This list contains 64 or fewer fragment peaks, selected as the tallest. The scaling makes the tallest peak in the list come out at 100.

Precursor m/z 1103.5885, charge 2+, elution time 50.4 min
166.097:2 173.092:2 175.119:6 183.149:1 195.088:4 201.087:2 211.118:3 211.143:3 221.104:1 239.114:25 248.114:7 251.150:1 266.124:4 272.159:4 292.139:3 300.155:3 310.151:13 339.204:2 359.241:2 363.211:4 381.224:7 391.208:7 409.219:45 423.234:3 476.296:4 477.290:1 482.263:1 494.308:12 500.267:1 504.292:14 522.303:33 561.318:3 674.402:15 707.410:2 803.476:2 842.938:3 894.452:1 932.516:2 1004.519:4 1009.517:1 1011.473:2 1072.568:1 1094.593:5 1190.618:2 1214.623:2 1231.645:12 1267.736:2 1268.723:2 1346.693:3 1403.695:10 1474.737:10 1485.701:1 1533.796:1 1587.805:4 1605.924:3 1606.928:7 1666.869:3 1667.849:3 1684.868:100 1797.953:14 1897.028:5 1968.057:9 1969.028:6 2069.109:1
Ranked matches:
- HTAVIPIAGDQVTNDIAMALR | near certain
Error: +2.2 ppm; Explained intensity: 83%; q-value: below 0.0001; Measured neutral mass: 2205.162 Da; Stretches of unproven order: G9-D10, Q11-V12, T13-D15, A17-M18, A19-L20
Fragment matches:
y16 1684.868
b4 409.219
b5 522.303
b2 239.114
y6 674.402
b5-H2O 504.292
y17 1797.953
b3 310.151
y11 1231.645
a5 494.308
y13 1403.695
y14 1474.737
y19 1968.057
b4-H2O 391.208
a4 381.224
y1 175.119
y18 1897.028
int(TAV) 272.159
y15 1587.805
y9 1004.519
int(IP) 211.143
y16-NH3 1667.849
y16-H2O 1666.869
b3-H2O 292.139
y5 561.318
int(DIA) 300.155
y16 2+ 842.938
a2 211.118
b8 803.476
y3 359.241
y11-NH3 1214.623
int(TA) 173.092
int(PIAG) 339.204
int(IP-CO) 183.149
y20 2069.109
b2-H2O 221.104

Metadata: The digest was prepared with trypsin. The experiment used Q Exactive as its mass spectrometer.